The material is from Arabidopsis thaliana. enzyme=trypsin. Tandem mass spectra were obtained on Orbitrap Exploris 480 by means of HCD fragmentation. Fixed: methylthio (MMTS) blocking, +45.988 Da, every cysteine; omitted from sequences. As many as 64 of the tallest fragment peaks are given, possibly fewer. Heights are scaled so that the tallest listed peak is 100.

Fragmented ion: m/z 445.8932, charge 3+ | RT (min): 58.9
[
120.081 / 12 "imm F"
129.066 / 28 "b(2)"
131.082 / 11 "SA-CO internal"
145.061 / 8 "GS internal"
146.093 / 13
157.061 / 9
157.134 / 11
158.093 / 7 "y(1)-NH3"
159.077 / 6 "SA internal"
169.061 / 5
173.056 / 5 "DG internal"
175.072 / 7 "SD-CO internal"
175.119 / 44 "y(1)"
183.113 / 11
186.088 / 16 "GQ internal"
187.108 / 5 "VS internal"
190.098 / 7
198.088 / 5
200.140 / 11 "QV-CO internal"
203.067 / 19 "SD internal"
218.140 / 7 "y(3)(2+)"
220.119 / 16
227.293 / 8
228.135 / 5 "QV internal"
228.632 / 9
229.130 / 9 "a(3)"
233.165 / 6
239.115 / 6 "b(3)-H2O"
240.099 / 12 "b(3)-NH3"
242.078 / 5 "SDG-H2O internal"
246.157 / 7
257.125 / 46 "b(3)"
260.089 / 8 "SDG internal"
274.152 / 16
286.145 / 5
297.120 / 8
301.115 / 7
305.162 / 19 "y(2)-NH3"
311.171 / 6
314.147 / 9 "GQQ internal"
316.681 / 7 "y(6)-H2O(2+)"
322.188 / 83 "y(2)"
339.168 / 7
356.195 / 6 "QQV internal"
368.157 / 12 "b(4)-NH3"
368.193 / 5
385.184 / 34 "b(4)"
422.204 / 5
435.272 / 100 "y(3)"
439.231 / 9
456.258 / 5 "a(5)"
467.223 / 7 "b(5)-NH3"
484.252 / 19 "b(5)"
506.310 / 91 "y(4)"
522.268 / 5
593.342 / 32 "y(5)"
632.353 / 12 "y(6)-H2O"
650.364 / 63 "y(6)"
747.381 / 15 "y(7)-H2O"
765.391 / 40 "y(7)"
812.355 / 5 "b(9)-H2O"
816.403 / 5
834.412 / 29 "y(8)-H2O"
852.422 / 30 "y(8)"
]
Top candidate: AGQQVSDGSALFR
Posterior probability: 99%
Mods: none
Formula: C56H90N18O20
Backbone bonds with an ion: 11 of 12